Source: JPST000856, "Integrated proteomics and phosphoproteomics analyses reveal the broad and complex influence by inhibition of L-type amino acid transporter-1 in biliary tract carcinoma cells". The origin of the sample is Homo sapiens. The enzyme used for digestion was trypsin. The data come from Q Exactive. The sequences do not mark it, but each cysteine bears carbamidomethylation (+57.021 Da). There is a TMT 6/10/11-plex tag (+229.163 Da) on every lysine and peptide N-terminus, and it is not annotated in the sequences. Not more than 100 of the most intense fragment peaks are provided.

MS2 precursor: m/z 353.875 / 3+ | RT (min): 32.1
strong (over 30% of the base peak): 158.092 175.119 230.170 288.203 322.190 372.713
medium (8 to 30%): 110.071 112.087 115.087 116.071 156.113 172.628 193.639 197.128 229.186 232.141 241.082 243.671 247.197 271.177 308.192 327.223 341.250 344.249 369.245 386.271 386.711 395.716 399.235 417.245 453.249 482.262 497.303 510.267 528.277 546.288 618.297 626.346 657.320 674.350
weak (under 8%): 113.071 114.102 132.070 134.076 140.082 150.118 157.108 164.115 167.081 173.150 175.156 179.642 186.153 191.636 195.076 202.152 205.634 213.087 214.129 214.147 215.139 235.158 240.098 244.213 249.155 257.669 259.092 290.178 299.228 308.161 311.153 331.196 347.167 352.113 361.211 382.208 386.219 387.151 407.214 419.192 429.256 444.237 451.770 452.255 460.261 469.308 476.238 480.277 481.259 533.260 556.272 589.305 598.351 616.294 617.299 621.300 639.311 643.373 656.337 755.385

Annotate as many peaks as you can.
112.087 is imm. R-17, 157.108 is y1-18, 158.092 is y1-17, 175.119 is y1, 193.639 is b1^2+, 230.170 is whole tag, 249.155 is b2-18^2+, 271.177 is y2-17, 288.203 is y2, 322.190 is b4^2+, 386.271 is b1, 386.711 is b5^2+, 387.151 is internal EGAE, 399.235 is y3-18, 417.245 is y3, 497.303 is b2-18, 528.277 is y5-17, 626.346 is b4-17, 643.373 is b4, 656.337 is y6-18, 657.320 is y6-17, 674.350 is y6, 755.385 is b5-17

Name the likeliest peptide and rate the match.
REGAEIR [highly likely, 85%]